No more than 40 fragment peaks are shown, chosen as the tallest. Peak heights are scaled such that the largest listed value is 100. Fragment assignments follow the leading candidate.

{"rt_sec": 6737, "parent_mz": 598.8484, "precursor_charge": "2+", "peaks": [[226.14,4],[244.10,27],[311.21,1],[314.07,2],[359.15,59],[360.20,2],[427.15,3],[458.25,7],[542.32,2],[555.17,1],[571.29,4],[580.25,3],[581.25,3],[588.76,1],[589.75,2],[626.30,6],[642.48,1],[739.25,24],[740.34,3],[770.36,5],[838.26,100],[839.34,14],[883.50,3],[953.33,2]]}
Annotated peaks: 244.10 -> y2 +PK, 359.15 -> y3 +D, 458.25 -> y4 +V, 571.29 -> y5 +I, 770.36 -> y7 +QA, 883.50 -> y8 +L, 314.07 -> b3 +[Acetyl]-ASL, 427.15 -> b4 +L, 555.17 -> b5 +Q, 626.30 -> b6 +A, 739.25 -> b7 +I, 838.26 -> b8 +V, 953.33 -> b9 +D, 226.14 -> y2-H2O, 360.20 -> y3 isotope, 740.34 -> b7 isotope, 839.34 -> b8 isotope
ID: [Acetyl]-ASLLQAIVDPK
Certainty: 99%
Mods: acetylation on the N-terminus
Error: +0.8 ppm
Bond coverage: 7 of 10
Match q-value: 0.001
Protein: Cytochrome b-c1 complex subunit 7 (KIW84_060807, A0A9D4W0N2)
Protein positions: 2-12
Species: Pisum sativum
Observed mass: 1195.682 Da

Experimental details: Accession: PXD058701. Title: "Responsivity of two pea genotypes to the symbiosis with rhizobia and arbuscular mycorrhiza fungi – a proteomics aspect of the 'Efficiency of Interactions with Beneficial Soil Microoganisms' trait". Sample origin: Lathyrus oleraceus. Conditions of this sample: strain: k-8274 (cv. Vendevil, highly responsive); material: root; treatment: Rhizobium leguminosarum bv. viciae RCAM 1026 + arbuscular mycorrhizal fungi; time: 4 weeks growth; medium: non-sterile soil. Digestion of the proteins employed trypsin. Spectra were recorded on LTQ Orbitrap using CID fragmentation. The fragment scans are low resolution (about ±0.5 m/z).